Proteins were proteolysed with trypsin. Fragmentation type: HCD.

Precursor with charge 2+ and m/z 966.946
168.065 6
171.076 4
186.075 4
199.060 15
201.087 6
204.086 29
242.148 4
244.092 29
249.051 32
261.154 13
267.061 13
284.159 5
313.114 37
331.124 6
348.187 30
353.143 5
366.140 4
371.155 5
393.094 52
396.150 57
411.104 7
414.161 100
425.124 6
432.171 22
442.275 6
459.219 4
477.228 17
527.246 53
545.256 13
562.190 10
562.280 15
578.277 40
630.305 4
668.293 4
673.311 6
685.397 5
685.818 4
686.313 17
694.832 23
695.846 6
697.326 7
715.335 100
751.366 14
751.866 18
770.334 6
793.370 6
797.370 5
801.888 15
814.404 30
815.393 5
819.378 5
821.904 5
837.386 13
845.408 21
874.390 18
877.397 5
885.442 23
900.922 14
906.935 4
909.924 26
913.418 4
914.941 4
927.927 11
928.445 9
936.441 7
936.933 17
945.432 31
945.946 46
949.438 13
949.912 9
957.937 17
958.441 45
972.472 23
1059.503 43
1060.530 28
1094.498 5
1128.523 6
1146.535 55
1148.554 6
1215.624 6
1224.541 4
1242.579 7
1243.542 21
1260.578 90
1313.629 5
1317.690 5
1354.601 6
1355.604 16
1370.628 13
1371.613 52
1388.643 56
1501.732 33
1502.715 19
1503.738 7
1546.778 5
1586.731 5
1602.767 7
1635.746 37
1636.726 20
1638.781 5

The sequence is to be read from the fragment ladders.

The precursor ion (m/z 966.946, charge 2+) has a neutral mass of 1931.877 Da.

Here is the y series, read from the C-terminus and starting from water plus a proton (19.018):
y2 261.154: +242.136 = a gap (could be E + L/I, or K + N, in either order)
y3 348.187: +87.033 = S
y4 477.228: +129.041 = E
y5 578.277: +101.049 = T
y6 715.335: +137.058 = H
y7 814.404: +99.069 = V
y8 885.442: +71.038 = A
y9 972.472: +87.030 = S
y10 1059.503: +87.031 = S
y11 1146.535: +87.032 = S
y12 1260.578: +114.043 = N
y13 1388.643: +128.065 = Q
y14 1501.732: +113.089 = L/I
y15 1602.767: +101.035 = T
MH+ exceeds the last y ion by 330.12, corresponding to an open gap

b-ion ladder, read starting at the N-terminus, from a single proton (1.007):
b2 244.092: +243.085 = a gap (could be D + Q, or E + N, or G + W, in either order)
b3 331.124: +87.032 = S
b4 432.171: +101.047 = T
b5 545.256: +113.085 = L/I
b6 673.311: +128.055 = Q
b8 874.390: +201.079 = a gap (could be N + S, in either order)
b ion 1355.604: +481.214 = an open gap

These steps get as far as {243.085}STLQNSSSAVHTES{242.136}, leaving the gaps open. L is written for L/I.

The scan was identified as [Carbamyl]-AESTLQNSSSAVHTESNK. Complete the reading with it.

The gap of 243.085 is [Carbamyl]-AE, calculated 243.086.
The gap of 242.136 is NK, calculated 242.138.
Calculated mass 1931.882 Da; observed 1931.877 Da.

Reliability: 99%
Annotated peaks: 242.148: int. LQ; 244.092: b2; 261.154: y2; 313.114: b3-H2O; 331.124: b3; 348.187: y3; 414.161: b4-H2O; 432.171: b4; 459.219: y4-H2O; 477.228: y4; 527.246: b5-H2O; 545.256: b5; 578.277: y5; 673.311: b6; 685.818: y13-H2O 2+; 686.313: y13-NH3 2+; 697.326: y6-H2O; 715.335: y6; 751.366: y14 2+; 751.866: y14 2+ isotope; 770.334: b7-NH3; 797.370: y7-NH3; 801.888: y15 2+; 814.404: y7; 845.408: y16 2+; 874.390: b8; 885.442: y8; 900.922: y17-H2O 2+; 909.924: y17 2+; 957.937: prec-H2O 2+; 958.441: prec-NH3 2+; 972.472: y9; 1059.503: y10; 1128.523: y11-H2O; 1146.535: y11; 1242.579: y12-H2O; 1243.542: y12-NH3; 1260.578: y12; 1355.604: b13; 1370.628: y13-H2O; 1371.613: y13-NH3; 1388.643: y13; 1501.732: y14; 1602.767: y15